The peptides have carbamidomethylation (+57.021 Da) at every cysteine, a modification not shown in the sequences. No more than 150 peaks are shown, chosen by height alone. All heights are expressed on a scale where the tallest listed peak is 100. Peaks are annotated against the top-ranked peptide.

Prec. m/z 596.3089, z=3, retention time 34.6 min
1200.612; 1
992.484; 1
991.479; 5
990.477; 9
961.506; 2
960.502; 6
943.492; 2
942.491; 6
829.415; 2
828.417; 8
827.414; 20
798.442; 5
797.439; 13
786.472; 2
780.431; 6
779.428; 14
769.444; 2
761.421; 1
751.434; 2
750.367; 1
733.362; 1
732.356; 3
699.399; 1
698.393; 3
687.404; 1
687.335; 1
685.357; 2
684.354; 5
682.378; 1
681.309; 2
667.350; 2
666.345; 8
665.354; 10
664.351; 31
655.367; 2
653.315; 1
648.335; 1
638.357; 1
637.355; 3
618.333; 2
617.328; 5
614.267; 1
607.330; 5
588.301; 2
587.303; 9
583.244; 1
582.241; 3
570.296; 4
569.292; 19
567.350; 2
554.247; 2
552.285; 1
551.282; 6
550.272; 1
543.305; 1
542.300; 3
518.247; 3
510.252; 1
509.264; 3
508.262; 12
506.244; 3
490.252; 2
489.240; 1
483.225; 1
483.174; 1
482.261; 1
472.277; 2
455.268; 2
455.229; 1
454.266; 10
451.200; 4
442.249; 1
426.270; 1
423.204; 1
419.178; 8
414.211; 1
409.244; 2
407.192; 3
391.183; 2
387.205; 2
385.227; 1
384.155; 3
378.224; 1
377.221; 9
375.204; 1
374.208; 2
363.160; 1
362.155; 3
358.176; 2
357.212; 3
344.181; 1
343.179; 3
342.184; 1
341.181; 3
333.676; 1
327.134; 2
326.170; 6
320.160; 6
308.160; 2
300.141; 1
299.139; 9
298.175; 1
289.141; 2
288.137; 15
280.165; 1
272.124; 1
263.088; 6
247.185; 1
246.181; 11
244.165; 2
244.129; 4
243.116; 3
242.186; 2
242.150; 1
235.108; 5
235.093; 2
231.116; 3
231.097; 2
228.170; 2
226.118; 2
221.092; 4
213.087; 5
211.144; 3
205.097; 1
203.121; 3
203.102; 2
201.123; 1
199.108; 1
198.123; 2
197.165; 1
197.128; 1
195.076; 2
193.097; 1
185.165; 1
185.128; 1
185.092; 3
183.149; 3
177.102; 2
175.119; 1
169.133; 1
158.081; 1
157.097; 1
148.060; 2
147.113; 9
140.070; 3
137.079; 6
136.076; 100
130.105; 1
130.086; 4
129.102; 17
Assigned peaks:
y1-H2O+ 129.102
y1-NH3+ 130.086
y1-H2O+ iso1 130.105
immonium Y 136.076
immonium Y iso1 137.079
y1+ 147.113
internal-GV 157.097
internal-PL-CO 183.149
internal-YG-CO 193.097
a2+ 203.102
internal-VM-CO 203.121
internal-PL 211.144
b2-H2O+ 213.087
internal-YG 221.092
y2-H2O+ 228.170
b2+ 231.097
internal-VM 231.116
internal-MM-CO 235.093
internal-IK 242.186
internal-KD 244.129
y2+ 246.181
y2+ iso1 247.185
internal-MM 263.088
internal-GVM 288.137
internal-GVM iso1 289.141
internal-YY-CO 299.139
internal-YY-CO iso1 300.141
internal-YGV 320.160
b3-H2O+ 326.170
internal-YY 327.134
b6-H2O++ 333.676
internal-KDP 341.181
internal-KDP iso1 342.184
internal-IKD 357.212
internal-VMM 362.155
internal-VMM iso1 363.160
internal-PLY 374.208
y3+ 377.221
y3+ iso1 378.224
internal-YYG 384.155
y7++ 414.211
internal-GVMM 419.178
internal-YGVM 451.200
b4-H2O+ 454.266
b4-H2O+ iso1 455.268
b4+ 472.277
internal-YYGV 483.225
y4-H2O+ 490.252
y4+ 508.262
y4+ iso1 509.264
b5-H2O+ 569.292
b5-H2O+ iso1 570.296
b5+ 587.303
b5+ iso1 588.301
y5+ 607.330
y6+ 664.351
y6+ iso1 665.354
b6-H2O+ 666.345
b6-H2O+ iso1 667.350
b6+ 684.354
b6+ iso1 685.357
a7+ 769.444
b7-H2O+ 779.428
b7-H2O+ iso1 780.431
b7+ 797.439
b7+ iso1 798.442
y7+ 827.414
y7+ iso1 828.417
y7+ iso2 829.415
b8-H2O+ 942.491
b8-H2O+ iso1 943.492
b8+ 960.502
b8+ iso1 961.506
y8+ 990.477
y8+ iso1 991.479
y8+ iso2 992.484
y10+ 1200.612
Ranking: {"ETIKDPLYYGVMMVK": 0.99}
Calculated monoisotopic mass: 1785.9045 Da | Error: +0.2 ppm | Bond coverage: 12 of 14 | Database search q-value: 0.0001 | Protein match: Phosphate acetyltransferase (pta, O52593) | Location: 98-112 | Protein's organism: Acetivibrio thermocellus | Order taken from the database: E1-T2, I3-K4

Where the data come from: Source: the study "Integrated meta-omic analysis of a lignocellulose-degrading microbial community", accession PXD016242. Conditions of this sample: organism: SEM1b microbial consortium (Ruminiclostridium thermocellum, Coprothermobacter proteolyticus, Methanothermobacter thermautotrophicus and others); material: cells from culture; medium: spruce cellulose medium; time: 13 h. Protein cleavage by trypsin. The instrument in this experiment was Q Exactive; ions were fragmented by HCD.